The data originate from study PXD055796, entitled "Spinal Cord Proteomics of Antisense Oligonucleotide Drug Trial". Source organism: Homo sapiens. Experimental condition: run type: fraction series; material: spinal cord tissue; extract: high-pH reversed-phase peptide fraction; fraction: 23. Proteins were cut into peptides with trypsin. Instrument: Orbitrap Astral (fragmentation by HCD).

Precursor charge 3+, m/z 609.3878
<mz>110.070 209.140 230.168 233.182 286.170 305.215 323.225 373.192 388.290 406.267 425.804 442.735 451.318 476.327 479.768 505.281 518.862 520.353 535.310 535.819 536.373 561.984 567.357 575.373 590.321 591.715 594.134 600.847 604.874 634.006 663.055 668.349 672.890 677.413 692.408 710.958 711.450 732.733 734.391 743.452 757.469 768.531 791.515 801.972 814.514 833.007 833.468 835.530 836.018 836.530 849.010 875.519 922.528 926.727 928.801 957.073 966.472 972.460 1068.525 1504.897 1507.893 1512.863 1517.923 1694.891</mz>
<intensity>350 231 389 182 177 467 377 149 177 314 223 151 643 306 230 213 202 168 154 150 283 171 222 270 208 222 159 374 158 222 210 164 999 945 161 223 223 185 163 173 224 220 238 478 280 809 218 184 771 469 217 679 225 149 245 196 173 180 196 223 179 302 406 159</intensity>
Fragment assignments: intact tag 305.215, b1 406.267, y1 451.318, b3++ 476.327, b5++ 575.373, y3 677.413, y7++ 710.958, y5 875.519
First choice: (tmtpro)-TLK(tmtpro)PTPEK(tmtpro), probability 0.75
Measured neutral mass: 1825.142 Da